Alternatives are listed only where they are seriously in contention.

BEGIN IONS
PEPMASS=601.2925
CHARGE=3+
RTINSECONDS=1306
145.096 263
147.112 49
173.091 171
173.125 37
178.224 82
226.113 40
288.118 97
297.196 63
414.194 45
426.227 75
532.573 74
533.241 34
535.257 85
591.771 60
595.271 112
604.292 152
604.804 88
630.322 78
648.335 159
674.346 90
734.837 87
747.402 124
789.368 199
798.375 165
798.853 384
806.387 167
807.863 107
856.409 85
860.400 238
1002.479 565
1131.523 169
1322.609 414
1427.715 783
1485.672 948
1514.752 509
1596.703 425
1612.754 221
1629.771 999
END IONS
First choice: TADSPAKEPQEIC[Carbamidomethyl]EVK (prob. 99%)
Theoretical neutral mass: 1800.8564 Da; Precursor mass error: -0.4 ppm; Intensity explained: 51%; Bond coverage: 9 of 15; Residues whose order the peaks leave open: T1-A2, P5-A6, P9-E11, C13-V15
Fragment ions: 145.096 is a2+; 147.112 is y1+; 173.091 is b2+; 288.118 is b3+; 535.257 is y4+; 630.322 is y10++; 648.335 is y5+; 806.387 is y14-H2O++; 1002.479 is y8+; 1131.523 is y9+; 1427.715 is y12+; 1514.752 is y13+; 1612.754 is y14-NH3+; 1629.771 is y14+

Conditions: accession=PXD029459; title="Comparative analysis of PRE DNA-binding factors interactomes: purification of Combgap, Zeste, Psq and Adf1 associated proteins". The sample was obtained from Drosophila melanogaster. Sample details: strain: S2 cells; material: nuclear extract; extract: immunoprecipitation eluate. The protease here was trypsin. Data were collected on Orbitrap Fusion Lumos.